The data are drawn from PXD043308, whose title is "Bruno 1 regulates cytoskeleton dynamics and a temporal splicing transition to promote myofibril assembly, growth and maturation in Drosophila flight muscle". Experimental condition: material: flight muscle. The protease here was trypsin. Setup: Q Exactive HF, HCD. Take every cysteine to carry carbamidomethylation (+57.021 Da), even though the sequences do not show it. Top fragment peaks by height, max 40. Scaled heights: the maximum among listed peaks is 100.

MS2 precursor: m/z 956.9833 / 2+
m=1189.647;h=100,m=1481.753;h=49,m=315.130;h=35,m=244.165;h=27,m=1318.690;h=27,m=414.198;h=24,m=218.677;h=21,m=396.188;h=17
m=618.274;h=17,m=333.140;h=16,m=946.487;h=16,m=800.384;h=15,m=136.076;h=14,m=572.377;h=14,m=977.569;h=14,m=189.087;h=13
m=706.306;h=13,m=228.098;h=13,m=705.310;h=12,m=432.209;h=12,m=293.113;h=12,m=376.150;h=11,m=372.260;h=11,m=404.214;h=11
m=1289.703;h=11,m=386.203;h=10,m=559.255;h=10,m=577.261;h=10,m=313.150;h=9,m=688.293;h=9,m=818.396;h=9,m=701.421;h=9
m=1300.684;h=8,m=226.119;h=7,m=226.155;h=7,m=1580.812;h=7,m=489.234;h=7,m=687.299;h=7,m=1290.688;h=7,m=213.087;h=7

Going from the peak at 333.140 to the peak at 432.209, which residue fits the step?
The spacing of 99.069 matches valine (V), whose residue mass is 99.068.

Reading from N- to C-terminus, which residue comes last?
Lysine, K.

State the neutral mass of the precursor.
1911.952 Da; that is (m/z − 1.00728) times 2.

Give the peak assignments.
ion	m/z
y2	244.17
y3	372.26
y5	572.38
y6	701.42
y8	977.57
y10	1189.65
y11	1318.69
y12	1481.75
y13	1580.81
b2	189.09
b4	333.14
b5	432.21
y2-H2O	226.16
y11-H2O	1300.68
b3-H2O	228.10
b4-H2O	315.13
b5-H2O	414.20
b6-H2O	577.26
b7-H2O	706.31
a5	404.21
int PD	213.09
int YE	293.11
int PDY	376.15
int VYEP	489.23
int PDYLE	618.27
int PDYLES	705.31
imm(Y)	136.08

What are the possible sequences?
#1 TSGSVYEPDYLESLKPK 99%

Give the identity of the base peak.
It is y10 at m/z 1189.647: the last 10 residues (PDYLESLKPK), charge 1+.

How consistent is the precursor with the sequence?
Theoretical m/z = 956.9806, thus error = +2.9 ppm.